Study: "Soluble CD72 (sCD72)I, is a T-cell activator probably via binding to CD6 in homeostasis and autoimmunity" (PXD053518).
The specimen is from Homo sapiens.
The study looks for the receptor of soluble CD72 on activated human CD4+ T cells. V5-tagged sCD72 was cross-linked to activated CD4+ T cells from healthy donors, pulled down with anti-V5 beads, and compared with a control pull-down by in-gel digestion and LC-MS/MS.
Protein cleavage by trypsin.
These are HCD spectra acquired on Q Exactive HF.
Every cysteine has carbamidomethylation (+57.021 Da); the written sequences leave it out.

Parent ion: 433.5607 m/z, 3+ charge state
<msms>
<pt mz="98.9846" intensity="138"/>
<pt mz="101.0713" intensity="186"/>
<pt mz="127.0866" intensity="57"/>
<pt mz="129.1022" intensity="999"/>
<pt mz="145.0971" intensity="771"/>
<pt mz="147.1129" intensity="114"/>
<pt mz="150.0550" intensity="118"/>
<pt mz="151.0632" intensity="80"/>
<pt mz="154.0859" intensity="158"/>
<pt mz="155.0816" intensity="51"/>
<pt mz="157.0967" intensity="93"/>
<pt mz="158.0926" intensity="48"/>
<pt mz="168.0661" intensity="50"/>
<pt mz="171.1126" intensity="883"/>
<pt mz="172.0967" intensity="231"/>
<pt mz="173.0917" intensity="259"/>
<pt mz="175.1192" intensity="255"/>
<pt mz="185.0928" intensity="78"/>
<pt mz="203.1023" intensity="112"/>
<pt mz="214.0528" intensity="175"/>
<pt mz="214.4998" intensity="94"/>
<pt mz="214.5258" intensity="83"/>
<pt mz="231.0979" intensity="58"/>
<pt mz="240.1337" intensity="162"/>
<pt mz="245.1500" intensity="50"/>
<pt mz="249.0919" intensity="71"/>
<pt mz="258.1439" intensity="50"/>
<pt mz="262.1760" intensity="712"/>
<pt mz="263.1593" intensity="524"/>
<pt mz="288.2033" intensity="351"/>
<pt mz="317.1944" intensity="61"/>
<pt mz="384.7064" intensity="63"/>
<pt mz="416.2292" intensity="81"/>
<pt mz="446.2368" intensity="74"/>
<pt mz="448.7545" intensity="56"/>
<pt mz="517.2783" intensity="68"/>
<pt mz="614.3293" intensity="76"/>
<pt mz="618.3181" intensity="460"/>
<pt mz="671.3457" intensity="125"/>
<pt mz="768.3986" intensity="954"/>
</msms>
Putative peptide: TATEKPGPAEAAR, probability 0.99
Modified residues: none
Formula: C54H91N17O20
Matched intensity: 32%
Backbone bonds with an ion: 9 of 12
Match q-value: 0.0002
From protein: NADPH:adrenodoxin oxidoreductase, mitochondrial (FDXR, P22570)
Residues: 283-295
Protein's organism: Homo sapiens
Neutral mass: 1297.660 Da
Residues whose order the peaks leave open: T1-A2, T3-E4
Labelled peaks: 768.3986 = y8 | 145.0971 = a2 | 173.0917 = b2 | 175.1192 = y1 | 671.3457 = y7 | 614.3293 = y6 | 446.2368 = y4 | 517.2783 = y5 | 384.7064 = y8++ | 317.1944 = y3 | 448.7545 = y9++ | 155.0816 = b2-H2O | 158.0926 = y1-NH3